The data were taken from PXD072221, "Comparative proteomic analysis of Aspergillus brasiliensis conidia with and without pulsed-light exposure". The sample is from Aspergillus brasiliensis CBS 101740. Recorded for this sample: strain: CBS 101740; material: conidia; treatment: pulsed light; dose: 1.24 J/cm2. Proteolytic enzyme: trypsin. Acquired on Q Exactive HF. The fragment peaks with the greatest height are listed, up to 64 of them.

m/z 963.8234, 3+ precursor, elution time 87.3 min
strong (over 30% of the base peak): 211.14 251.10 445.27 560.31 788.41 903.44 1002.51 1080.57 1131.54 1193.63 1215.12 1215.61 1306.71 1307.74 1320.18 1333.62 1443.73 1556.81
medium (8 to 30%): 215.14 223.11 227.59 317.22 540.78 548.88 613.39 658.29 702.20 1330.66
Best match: YSPIVQELRDELLW[Oxidation]EVDDLDQAVK
How sure: 0.90
Elemental formula: C129H201N31O44
Calculated mass: 2888.4444 Da
Precursor mass error: +1.4 ppm
Share of listed intensity explained: 64%
Bonds covered: 12 of 23
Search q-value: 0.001
Taxon: Aspergillus brasiliensis
Order not shown by the fragments: Y1-S2, P3-I4, Q6-E11, D18-D20, A22-K24
What each peak is: y3 +AVK 317.22; y4 +Q 445.27; y7 +DLD 788.41; y8 +D 903.44; y9 +V 1002.51; y10 +E 1131.54; y11 +W[Oxidation] 1333.62; y20 2+ 1215.12; y22 2+ +PI 1320.18; b2 +YS 251.10; b5 +PIV 560.31; b11 1330.66; b12 +L 1443.73; b13 +L 1556.81; a2 223.11; internal PI 211.14